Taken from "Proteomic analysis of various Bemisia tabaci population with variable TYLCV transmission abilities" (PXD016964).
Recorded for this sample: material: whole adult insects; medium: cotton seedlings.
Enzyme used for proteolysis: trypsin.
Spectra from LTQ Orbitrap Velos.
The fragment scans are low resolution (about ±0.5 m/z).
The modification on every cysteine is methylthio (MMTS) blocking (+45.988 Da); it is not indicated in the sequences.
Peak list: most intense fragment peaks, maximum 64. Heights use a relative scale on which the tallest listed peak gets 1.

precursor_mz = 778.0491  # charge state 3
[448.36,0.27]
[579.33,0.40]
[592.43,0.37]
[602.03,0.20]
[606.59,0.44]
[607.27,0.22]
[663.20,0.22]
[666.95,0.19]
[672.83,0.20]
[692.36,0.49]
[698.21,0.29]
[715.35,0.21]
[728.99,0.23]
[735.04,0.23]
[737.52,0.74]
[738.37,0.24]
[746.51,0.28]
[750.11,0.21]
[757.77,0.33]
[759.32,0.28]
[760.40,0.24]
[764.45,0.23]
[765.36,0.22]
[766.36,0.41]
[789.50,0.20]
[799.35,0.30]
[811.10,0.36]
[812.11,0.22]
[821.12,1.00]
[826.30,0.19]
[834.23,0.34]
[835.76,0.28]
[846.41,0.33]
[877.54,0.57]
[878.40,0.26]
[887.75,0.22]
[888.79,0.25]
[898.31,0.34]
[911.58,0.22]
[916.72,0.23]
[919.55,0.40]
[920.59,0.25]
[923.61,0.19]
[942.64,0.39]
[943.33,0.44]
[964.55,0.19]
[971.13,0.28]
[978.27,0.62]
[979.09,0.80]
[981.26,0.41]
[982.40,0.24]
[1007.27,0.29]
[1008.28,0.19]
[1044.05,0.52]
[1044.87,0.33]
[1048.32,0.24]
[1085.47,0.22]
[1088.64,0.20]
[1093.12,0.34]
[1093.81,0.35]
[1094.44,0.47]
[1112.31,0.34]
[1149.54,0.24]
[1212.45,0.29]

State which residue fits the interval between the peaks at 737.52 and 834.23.
Gap of 96.71 observed, consistent with residue mass 97.05 for proline (P).

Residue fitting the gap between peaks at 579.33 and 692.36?
A residue mass of 113.08, that of leucine or isoleucine (L/I), matches the observed gap of 113.03.

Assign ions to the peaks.
y4 (448.36) | y5 (579.33) | b10 2+ (592.43) | y6 (692.36) | b6 (737.52) | b6 isotope (738.37) | y13 2+ (750.11) | b13 2+ (764.45) | b14 2+ (821.12) | b7 (834.23) | b15 2+ (877.54) | y8 or y16 2+ (919.55) | b16 2+ (943.33) | b17 2+ (978.27) | b8 (981.26) | b8 isotope (982.40) | b18 2+ (1044.05) | b19 2+ (1093.81) | b9 (1112.31) | y10 (1149.54)

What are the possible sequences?
HIDEELPFMATENIIMAMVK
Confidence in the match: 0.99
Alternatives: -

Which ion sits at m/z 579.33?
That's y5 at m/z 579.33, in other words the last 5 residues (MAMVK), charge 1+.

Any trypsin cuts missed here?
No site was missed.